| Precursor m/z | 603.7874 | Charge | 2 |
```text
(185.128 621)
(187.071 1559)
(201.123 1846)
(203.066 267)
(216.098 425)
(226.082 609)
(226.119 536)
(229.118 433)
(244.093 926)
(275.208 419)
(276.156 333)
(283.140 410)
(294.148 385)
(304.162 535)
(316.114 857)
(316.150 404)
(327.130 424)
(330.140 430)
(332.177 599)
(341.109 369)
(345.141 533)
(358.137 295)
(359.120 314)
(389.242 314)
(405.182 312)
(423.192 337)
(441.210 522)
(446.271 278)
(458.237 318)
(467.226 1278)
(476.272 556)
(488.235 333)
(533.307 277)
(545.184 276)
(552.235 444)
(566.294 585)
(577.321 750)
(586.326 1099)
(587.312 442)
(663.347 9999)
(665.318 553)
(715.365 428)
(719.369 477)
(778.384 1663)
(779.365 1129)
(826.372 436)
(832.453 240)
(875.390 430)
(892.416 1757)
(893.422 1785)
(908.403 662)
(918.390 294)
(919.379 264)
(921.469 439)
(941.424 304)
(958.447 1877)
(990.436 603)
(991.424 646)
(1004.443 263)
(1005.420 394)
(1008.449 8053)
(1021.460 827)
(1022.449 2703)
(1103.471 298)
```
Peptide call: AINENLEEM(+15.99)K
How sure: 90%
Other possibilities: none close
Modifications: oxidation on M9 | Chemical formula: C49H83N13O20S | Mass error: +0.4 ppm | Explained intensity: 18% | Bonds covered: 7 of 9
Peaks accounted for: {"185.13": "b2", "294.15": "y2", "405.18": "y3-H2O", "423.19": "y3", "488.24": "y4-CH4SO", "552.24": "y4", "665.32": "y5", "715.37": "y6-CH4SO", "779.37": "y6", "908.40": "y7", "958.45": "y8-CH4SO", "1004.44": "y8-H2O", "1005.42": "y8-NH3", "1022.45": "y8"}

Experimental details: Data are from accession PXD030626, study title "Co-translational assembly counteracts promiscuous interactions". Sample: Saccharomyces cerevisiae. Experimental condition: material: affinity pull-down eluate. The protein sample was treated with trypsin for digestion. What were the spectra measured on? Orbitrap Fusion Lumos. Charge deconvolution was applied to those fragments whose charge was readable.